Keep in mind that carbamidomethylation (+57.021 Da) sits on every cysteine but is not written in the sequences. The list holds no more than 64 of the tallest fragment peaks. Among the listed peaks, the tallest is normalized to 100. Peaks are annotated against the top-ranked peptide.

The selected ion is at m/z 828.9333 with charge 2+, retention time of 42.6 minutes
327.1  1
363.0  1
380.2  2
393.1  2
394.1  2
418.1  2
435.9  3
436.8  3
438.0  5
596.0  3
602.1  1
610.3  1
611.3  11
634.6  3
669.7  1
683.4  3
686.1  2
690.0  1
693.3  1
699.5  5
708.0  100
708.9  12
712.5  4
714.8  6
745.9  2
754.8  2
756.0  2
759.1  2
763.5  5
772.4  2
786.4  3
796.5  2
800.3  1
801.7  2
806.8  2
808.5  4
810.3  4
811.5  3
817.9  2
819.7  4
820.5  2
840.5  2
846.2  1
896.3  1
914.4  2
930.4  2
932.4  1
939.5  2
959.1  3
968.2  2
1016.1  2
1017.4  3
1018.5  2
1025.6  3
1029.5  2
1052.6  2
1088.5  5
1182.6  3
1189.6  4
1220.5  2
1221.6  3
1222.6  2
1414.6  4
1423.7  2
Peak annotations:
930.4 y8+
1017.4 y9+ +S
1088.5 y10+ +A
1189.6 y11+ +T
1414.6 y14+ +PGA
708.0 y14++
772.4 y15++ +E
1423.7 b14+
1018.5 y9+ 13C
Rank 1: LEPGATASHAFVLESK
Match probability: 99%
Molecular formula: C74H117N19O24 | Precursor mass error: +0.1 ppm | Intensity explained: 45% | Bond coverage: 7 of 15 | Neutral mass: 1655.852 Da

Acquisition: Cleavage enzyme: trypsin. Frag. method: CID. Fragment m/z values are accurate only to about 0.5.